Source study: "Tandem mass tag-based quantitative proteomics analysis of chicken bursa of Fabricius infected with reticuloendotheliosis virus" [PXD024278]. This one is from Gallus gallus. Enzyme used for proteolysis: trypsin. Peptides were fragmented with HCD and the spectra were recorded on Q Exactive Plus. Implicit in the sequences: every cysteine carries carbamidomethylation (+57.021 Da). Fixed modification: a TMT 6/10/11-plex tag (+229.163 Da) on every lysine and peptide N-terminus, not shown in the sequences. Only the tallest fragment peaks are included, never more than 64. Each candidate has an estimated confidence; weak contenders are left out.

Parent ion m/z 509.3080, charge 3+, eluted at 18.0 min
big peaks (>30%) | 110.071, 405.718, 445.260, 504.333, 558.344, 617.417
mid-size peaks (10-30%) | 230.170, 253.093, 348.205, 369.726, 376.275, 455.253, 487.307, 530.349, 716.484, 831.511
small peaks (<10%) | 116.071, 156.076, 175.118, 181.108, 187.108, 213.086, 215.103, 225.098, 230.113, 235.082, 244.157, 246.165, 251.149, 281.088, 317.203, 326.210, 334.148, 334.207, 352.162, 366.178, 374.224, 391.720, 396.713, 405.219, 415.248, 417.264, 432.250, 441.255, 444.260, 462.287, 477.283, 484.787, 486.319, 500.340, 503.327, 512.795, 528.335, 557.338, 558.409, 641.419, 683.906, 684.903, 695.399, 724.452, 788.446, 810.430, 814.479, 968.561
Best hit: SGAIHDVLQK [0.99]
Modifications: only the fixed ones
Monoisotopic mass: 1524.9030 Da
Cleavages seen: 9 of 9
Protein's organism: Gallus gallus
Fragment matches:
- imm(H), 110.07
- int(DV-CO), 187.11
- int(DV), 215.10
- int(HD-CO), 225.10
- cleaved tag, 230.17
- y2-NH3(2+), 244.16
- int(IH), 251.15
- int(HD), 253.09
- b1, 317.20
- b5(2+), 348.21
- int(HDV), 352.16
- int(IHD), 366.18
- b2, 374.22
- y1, 376.28
- b6-H2O(2+), 396.71
- b6(2+), 405.72
- a3, 417.26
- b3, 445.26
- b7(2+), 455.25
- y6(2+), 484.79
- y2-H2O, 486.32
- y2-NH3, 487.31
- y2, 504.33
- a4, 530.35
- b4, 558.34
- y3, 617.42
- b5, 695.40
- y4, 716.48
- b6, 810.43
- y5-NH3, 814.48
- y5, 831.51